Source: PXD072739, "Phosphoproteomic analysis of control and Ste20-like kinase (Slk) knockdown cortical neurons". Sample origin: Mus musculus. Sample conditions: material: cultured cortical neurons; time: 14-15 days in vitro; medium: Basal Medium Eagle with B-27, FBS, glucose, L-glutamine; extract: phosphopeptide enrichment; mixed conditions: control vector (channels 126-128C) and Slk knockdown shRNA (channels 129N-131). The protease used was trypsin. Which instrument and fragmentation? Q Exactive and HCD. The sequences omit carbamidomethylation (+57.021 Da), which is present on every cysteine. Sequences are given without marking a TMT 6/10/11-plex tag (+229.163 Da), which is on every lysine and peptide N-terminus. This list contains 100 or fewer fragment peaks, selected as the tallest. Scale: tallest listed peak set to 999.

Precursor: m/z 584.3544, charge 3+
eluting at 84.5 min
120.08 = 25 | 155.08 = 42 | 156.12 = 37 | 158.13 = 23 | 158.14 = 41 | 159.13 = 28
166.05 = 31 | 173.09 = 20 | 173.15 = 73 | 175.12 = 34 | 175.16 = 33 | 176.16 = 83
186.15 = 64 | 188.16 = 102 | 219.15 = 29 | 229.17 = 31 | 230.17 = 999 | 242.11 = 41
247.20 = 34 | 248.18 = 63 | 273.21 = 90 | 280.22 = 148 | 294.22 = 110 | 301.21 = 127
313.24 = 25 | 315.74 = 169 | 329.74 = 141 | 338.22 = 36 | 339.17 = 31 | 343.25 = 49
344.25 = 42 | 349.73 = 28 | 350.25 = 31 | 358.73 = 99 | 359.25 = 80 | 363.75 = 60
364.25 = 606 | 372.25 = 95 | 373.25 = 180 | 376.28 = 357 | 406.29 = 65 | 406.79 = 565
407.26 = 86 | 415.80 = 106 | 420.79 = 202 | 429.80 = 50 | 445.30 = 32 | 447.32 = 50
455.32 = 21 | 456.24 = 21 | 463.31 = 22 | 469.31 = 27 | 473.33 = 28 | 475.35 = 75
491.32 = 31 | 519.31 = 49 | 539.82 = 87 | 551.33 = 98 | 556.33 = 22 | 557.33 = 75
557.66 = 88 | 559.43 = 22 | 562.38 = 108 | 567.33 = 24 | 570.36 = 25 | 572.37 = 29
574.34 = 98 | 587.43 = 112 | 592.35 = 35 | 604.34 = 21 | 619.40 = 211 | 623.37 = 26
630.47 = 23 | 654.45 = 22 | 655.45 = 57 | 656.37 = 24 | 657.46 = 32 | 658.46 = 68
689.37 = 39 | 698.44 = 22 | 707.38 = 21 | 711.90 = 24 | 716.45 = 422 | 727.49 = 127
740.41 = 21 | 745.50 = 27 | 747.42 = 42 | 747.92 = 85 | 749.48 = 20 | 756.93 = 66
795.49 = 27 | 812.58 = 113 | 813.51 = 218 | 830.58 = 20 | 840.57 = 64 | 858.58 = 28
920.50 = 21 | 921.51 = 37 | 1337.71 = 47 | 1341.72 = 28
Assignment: KAS[+79.9663]LPPGSVK
Confidence in the match: 99%
Elemental formula: C68[13C]12H139N15[15N]3O22P; Precursor mass error: +2.9 ppm; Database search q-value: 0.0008; Protein: Dedicator of cytokinesis protein 3 (Dock3, Q8CIQ7); Species: Mus musculus; Measured neutral mass: 1750.041 Da; Order not fixed by the main ion series: S3-L4
Fragment ions: 230.17 = intact tag, 364.25 = b3-98^2+, 716.45 = y5, 376.28 = y1, 813.51 = y6, 619.40 = y4, 420.79 = b4-98^2+, 329.74 = b2^2+, 727.49 = b3-98, 587.43 = b1, 294.22 = b1^2+, 562.38 = y3, 358.73 = y5^2+, 407.26 = y6^2+, 359.25 = y1-17, 475.35 = y2, 658.46 = b2, 840.57 = b4-98, 242.11 = int(PGS), 339.17 = int(PPGS), 349.73 = y5-18^2+, 795.49 = y6-18, 469.31 = b5-98^2+, 630.47 = a2, 559.43 = a1, 698.44 = y5-18